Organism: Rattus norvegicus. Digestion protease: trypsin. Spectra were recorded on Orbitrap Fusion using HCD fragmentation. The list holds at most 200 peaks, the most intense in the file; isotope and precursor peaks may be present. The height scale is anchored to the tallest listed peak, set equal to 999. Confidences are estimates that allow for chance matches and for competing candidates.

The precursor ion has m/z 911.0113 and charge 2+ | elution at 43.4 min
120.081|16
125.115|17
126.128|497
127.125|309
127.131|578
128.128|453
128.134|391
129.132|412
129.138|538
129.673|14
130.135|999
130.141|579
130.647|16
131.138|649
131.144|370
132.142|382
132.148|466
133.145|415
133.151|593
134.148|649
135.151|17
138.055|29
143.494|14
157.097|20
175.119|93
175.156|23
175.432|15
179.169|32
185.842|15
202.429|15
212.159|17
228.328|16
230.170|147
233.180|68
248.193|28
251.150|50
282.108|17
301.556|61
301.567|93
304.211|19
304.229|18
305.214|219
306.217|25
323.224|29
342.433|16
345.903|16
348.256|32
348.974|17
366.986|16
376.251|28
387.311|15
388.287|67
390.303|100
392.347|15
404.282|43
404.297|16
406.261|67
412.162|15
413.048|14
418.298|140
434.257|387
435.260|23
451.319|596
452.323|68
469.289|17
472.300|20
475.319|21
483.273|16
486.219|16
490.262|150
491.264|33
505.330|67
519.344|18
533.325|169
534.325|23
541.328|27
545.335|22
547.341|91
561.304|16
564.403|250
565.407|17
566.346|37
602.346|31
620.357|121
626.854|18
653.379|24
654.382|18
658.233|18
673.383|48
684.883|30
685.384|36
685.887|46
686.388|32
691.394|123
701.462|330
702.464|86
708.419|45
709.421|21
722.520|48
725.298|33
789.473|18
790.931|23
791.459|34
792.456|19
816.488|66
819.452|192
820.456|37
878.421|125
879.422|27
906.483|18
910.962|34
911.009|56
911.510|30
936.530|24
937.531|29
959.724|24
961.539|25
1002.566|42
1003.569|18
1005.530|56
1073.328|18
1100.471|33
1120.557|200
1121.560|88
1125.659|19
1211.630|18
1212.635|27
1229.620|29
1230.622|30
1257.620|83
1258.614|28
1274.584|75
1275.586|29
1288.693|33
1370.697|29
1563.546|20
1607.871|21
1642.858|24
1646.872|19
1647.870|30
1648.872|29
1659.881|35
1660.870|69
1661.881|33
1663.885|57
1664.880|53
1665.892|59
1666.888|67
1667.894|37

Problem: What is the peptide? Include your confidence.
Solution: {"[TMTpro]-EVSAQWDHLK[TMTpro]": "99%"}

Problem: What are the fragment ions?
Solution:
126.128 tag reporter
127.125 tag reporter
127.131 tag reporter
128.128 tag reporter
128.134 tag reporter
129.132 tag reporter
129.138 tag reporter
130.135 tag reporter
130.141 tag reporter
131.138 tag reporter
131.144 tag reporter
132.142 tag reporter
132.148 tag reporter
133.145 tag reporter
133.151 tag reporter
134.148 tag reporter
135.151 tag reporter
251.150 internal-HL
305.214 whole tag
306.217 whole tag iso1
406.261 a(1)
434.257 b(1)
435.260 b(1) iso1
451.319 y(1)
452.323 y(1) iso1
505.330 a(2)
533.325 b(2)
534.325 b(2) iso1
564.403 y(2)
565.407 y(2) iso1
602.346 b(3)-18
620.357 b(3)
673.383 b(4)-18
685.384 y(9)-18^2
685.887 y(9)-18^2 iso1
686.388 y(9)-18^2 iso2
691.394 b(4)
701.462 y(3)
702.464 y(3) iso1
791.459 a(5)
792.456 a(5) iso1
816.488 y(4)
819.452 b(5)
820.456 b(5) iso1
911.009 p^2
911.510 p^2 iso1
1002.566 y(5)
1003.569 y(5) iso1
1005.530 b(6)
1120.557 b(7)
1121.560 b(7) iso1
1229.620 a(8)
1230.622 a(8) iso1
1257.620 b(8)
1258.614 b(8) iso1
1288.693 y(8)
1370.697 b(9)

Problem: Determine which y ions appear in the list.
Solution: y1, y2, y3, y4, y5 and y8.

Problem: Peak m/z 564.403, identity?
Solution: The ion y(2) gives the peak at m/z 564.403; it corresponds to the last 2 residues (LK), charge 1+.